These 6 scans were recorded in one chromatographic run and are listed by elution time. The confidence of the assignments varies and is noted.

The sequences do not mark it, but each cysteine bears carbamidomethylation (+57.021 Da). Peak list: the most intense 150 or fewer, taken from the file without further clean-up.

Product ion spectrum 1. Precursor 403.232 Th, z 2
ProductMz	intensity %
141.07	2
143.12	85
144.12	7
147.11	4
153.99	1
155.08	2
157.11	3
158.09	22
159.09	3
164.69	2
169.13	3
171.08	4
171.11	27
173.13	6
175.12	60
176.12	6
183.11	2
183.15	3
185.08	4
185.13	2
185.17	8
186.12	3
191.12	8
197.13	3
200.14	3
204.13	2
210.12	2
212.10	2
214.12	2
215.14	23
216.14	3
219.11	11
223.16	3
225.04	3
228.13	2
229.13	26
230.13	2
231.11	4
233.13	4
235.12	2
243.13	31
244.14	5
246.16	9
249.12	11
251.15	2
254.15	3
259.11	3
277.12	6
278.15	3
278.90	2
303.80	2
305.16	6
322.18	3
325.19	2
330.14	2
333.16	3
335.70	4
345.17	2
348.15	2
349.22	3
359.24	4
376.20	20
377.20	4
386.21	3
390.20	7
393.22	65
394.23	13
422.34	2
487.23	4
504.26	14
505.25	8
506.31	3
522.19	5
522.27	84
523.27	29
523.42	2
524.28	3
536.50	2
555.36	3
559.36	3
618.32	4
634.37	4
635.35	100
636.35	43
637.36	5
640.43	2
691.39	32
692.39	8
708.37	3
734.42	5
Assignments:
mz,ion
175.12,y1 +R
246.16,y2 +A
393.22,y3 +F
522.27,y4 +E
635.35,y5 +I
734.42,y6 +V
171.11,b2 +AV
157.11,y1-H2O
158.09,y1-NH3
229.13,y2-NH3
376.20,y3-NH3
504.26,y4-H2O
618.32,y5-NH3
143.12,a2
191.12,internal FA-CO
215.14,internal IE-CO
219.11,internal FA
243.13,internal IE
249.12,internal EF-CO
259.11,internal EF-H2O
277.12,internal EF
330.14,internal EFA-H2O
348.15,internal EFA
390.20,internal IEF
144.12,a2 isotope
176.12,y1 isotope
216.14,internal IE-CO isotope
230.13,y2-NH3 isotope
244.14,internal IE isotope
377.20,y3-NH3 isotope
394.23,y3 isotope
523.27,y4 isotope
524.28,y4 2nd isotope
636.35,y5 isotope
637.36,y5 2nd isotope
Assignment: AVIEFAR 0.95
PTMs: none
Chemical formula: C37H60N10O10
Monoisotopic mass: 804.4494 Da
Explained intensity: 78%
Measured neutral mass: 804.449 Da
Order taken from the database: none
Likely also present: IGGAFLAR (2+, m/z 402.74): b3 228.13, y3 359.24, y4 506.31, y6 634.37, y7 691.39

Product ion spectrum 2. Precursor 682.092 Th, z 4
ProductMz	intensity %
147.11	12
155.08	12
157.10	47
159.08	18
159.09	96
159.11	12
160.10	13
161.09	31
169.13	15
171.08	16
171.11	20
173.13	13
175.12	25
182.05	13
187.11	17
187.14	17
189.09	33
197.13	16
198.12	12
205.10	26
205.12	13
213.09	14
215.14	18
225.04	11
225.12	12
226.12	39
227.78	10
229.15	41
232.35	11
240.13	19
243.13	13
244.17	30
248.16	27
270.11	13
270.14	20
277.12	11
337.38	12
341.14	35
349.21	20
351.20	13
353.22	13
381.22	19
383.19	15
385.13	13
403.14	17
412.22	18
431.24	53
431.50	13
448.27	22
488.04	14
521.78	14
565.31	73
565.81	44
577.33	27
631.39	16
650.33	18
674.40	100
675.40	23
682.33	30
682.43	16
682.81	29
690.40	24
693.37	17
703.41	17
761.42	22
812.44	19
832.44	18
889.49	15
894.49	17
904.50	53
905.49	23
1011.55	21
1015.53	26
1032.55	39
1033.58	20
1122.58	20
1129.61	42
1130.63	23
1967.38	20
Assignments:
mz,ion
147.11,y1 +K
244.17,y2 +P
381.22,y3 +H
674.40,y6 +PPV
761.42,y7 +S
189.09,b2 +TS
171.08,b2-H2O
270.14,b3-H2O
161.09,a2
383.19,internal PVAD
431.24,internal PPVH
159.09,Imm-W
160.10,Imm-W isotope
675.40,y6 isotope
Assignment: TSVSAESLKPVADTYDNWSPPVHPK 0.90
PTMs: none
Chemical formula: C122H185N31O40
Monoisotopic mass: 2724.3395 Da
Explained intensity: 26%
Measured neutral mass: 2724.339 Da
Order taken from the database: T1-S2, V3-W18, P20-V22

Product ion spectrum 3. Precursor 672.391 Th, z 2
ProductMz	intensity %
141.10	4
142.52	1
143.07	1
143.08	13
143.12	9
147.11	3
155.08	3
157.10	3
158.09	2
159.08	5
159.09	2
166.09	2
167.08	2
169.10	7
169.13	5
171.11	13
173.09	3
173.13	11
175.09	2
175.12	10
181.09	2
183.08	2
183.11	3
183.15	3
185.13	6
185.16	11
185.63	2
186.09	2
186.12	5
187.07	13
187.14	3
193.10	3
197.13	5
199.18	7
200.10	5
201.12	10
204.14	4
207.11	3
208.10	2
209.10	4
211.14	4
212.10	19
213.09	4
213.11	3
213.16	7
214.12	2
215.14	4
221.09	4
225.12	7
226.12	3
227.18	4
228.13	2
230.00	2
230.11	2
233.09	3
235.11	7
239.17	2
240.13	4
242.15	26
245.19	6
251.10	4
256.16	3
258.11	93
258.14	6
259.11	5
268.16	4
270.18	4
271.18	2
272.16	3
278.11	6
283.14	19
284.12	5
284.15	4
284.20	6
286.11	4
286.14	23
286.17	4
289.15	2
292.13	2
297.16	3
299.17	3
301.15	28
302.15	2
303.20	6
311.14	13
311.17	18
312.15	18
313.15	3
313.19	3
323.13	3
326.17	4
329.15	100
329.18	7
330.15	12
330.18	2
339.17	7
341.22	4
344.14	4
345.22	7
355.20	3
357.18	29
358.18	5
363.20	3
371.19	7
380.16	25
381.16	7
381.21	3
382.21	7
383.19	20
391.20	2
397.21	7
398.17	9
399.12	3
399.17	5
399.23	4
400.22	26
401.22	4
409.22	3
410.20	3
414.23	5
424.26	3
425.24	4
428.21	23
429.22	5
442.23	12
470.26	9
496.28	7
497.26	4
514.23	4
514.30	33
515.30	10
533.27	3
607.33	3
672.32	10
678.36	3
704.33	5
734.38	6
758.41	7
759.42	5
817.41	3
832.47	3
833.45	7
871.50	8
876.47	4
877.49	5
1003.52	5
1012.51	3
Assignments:
mz,ion
147.11,y1 +K
204.14,y2 +G
303.20,y3 +V
514.30,y5 +PN
734.38,y7 +GY
833.45,y8 +V
242.15,b2 +LQ
341.22,b3 +V
186.12,y2-H2O
286.17,y3-NH3
400.22,y4-NH3
497.26,y5-NH3
607.33,y12-NH3++
225.12,b2-NH3
381.21,b4-NH3
401.22,y4-NH3 isotope
515.30,y5 isotope
Assignment: LQVGLVGYPNVGK 0.80 / something else 0.20
Measured neutral mass: 1342.767 Da

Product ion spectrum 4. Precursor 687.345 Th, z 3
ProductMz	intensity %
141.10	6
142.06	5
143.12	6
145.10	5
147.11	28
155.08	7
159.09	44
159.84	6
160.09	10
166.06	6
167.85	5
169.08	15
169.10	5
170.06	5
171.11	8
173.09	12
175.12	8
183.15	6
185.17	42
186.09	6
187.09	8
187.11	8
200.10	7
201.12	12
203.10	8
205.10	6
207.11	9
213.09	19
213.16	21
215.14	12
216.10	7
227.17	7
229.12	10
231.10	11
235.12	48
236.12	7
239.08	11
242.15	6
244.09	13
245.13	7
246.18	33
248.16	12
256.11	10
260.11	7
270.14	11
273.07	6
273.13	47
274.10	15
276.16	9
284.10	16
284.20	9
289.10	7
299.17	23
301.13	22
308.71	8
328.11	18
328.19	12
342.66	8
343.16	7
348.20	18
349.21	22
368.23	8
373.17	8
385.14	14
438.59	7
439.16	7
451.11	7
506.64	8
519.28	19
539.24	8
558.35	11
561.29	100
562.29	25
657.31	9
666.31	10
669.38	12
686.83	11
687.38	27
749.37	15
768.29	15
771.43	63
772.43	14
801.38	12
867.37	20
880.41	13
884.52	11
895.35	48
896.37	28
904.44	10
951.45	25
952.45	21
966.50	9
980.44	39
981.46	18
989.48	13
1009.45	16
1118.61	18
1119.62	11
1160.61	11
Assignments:
mz,ion
147.11,y1 +K
248.16,y2 +T
349.21,y3 +T
561.29,y5 +PD
771.43,y7 +PI
884.52,y8 +I
1118.61,y10 +PH
301.13,b2 +NW
284.10,b2-NH3
273.13,a2
328.11,internal PDD
348.20,internal IPH
373.17,internal DSGI
385.14,internal GPDD
159.09,Imm-W
160.09,Imm-W isotope
562.29,y5 isotope
772.43,y7 isotope
1119.62,y10 isotope
Assignment: NWGPDDSGIPHIPIPDTTK 0.85 / something else 0.15
PTMs: none
Chemical formula: C92H138N24O30
Monoisotopic mass: 2059.0011 Da
Explained intensity: 33%
Measured neutral mass: 2059.013 Da
Order taken from the database: N1-W2, G3-I9, P10-H11, P13-I14, P15-D16

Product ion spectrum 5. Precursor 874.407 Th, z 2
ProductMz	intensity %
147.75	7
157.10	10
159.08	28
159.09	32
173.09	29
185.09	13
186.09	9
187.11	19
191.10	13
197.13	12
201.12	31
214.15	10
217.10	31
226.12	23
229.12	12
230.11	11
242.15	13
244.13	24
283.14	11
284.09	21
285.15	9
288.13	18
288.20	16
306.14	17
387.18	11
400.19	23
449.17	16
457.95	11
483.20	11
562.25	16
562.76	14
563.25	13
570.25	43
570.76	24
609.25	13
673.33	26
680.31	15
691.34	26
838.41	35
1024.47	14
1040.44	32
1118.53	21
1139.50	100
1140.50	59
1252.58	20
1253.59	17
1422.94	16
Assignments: -
Assignment: unassigned
Measured neutral mass: 1746.799 Da

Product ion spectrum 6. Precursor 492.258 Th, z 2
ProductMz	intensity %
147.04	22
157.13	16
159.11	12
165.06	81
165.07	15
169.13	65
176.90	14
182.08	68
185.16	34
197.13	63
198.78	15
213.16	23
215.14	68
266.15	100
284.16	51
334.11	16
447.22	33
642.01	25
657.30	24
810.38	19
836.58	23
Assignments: -
Assignment: unidentified
Measured neutral mass: 982.501 Da

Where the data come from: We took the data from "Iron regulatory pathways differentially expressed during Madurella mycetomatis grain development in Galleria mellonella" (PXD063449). Biological source: Madurella mycetomatis. Recorded for this sample: strain: MM55; material: mycelia; treatment: iron limitation; time: 7 days; medium: iron-deplete yeast nitrogen base with glucose and glutamine, pH 6.5; extract: SDS lysate, FASP tryptic digest. Digested with trypsin. For these measurements the instrument was Q Exactive and fragmentation was done by HCD.